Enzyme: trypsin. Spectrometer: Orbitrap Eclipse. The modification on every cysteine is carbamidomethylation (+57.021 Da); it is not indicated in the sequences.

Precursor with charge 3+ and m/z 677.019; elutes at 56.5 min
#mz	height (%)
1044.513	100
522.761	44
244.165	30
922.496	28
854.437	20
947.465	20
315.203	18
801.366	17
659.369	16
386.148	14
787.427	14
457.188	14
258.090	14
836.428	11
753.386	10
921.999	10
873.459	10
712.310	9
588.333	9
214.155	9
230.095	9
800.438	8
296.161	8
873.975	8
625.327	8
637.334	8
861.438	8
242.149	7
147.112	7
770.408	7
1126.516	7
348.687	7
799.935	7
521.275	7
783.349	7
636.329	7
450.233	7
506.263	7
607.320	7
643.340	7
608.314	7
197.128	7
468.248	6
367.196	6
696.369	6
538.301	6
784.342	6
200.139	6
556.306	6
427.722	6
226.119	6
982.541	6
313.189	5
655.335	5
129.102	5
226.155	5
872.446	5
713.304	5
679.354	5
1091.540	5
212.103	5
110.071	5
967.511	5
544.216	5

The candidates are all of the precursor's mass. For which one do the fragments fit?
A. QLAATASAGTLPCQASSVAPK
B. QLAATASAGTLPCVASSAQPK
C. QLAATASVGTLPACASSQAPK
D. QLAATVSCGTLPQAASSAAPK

A
Tally of matched b and y ions: 14 for A, 11 for B, 7 for C and 5 for D.

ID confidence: 99%
Explained peaks:
129.102,y1-H2O
147.112,y1
214.155,a2
226.155,y2-H2O
230.095,PC-CO internal
242.149,b2
244.165,y2
258.090,PC internal
296.161,b3-NH3
313.189,b3
315.203,y3
367.196,b4-NH3
386.148,PCQ internal
457.188,PCQA internal
468.248,b5-NH3
522.761,y10++
538.301,b6-H2O
544.216,PCQAS internal
556.306,b6
588.333,y6
625.327,b7-H2O
643.340,b7
659.369,y7
696.369,b8-H2O
753.386,b9-H2O
770.408,y8-NH3
787.427,y8
854.437,b10-H2O
872.446,b10
947.465,y9
967.511,b11-H2O
1044.513,y10